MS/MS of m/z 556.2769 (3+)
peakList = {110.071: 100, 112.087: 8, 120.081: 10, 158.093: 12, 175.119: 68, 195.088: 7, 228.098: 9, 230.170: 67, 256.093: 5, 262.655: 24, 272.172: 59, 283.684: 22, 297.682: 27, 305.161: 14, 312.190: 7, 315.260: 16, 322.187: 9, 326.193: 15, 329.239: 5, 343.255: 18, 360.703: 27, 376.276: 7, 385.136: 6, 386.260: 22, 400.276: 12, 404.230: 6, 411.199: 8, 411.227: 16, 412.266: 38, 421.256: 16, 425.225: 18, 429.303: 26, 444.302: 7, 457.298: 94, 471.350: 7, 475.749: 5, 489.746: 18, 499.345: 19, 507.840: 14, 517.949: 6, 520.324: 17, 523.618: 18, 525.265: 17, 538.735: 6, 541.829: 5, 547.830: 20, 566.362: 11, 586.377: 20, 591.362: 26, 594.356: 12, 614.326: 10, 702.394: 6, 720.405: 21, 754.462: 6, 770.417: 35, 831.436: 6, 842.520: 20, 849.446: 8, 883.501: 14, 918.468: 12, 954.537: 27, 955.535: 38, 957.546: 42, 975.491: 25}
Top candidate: [TMT6plex]-VGAHGS[Phospho]EEAVVFR
Certainty: high, 99%
Modified residues: a TMT 6/10/11-plex tag on the N-terminus and phosphorylation on S6; Formula: C67[13C]4H113N19[15N]O24P; Calculated mass: 1665.8079 Da; Matched intensity: 58%; Backbone bonds with an ion: 12 of 12; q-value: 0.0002; Protein: Cytoskeleton-associated protein 4 (Ckap4, D3ZH41); Residues whose order the peaks leave open: none
Assigned peaks:
y1	175.119
y2	322.187
y3	421.256
y4	520.324
y5	591.362
y6	720.405
y6++	360.703
y7	849.446
y7++	425.225
b1	329.239
b2	386.260
b3	457.298
b4	594.356
b4++	297.682
b5++	326.193
b8++	538.735
y1-NH3	158.093
y2-NH3	305.161
y3-NH3	404.230
y6-H2O	702.394
y7-H2O	831.436
y8-H3PO4	918.468
y9-H3PO4	975.491
b8-H3PO4++	489.746
b9-H3PO4++	525.265
a3	429.303
a4	566.362
p-H3PO4+++	523.618
HG internal	195.088
H immonium	110.071
R-NH3 immonium	112.087
F immonium	120.081
cleaved tag	230.170

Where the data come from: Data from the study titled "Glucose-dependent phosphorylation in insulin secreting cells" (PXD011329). The sample analysed here came from Rattus norvegicus. Sample conditions: strain: INS-1E; material: cell lysate; medium: Krebs-Ringer bicarbonate HEPES buffer; extract: TiO2 phosphopeptide-enriched; multiplexed conditions: high glucose 16.7 mM and low glucose 2.5 mM at 5, 30 and 60 min. Proteins were cut into peptides with trypsin. Instrument for these spectra: LTQ Orbitrap Elite.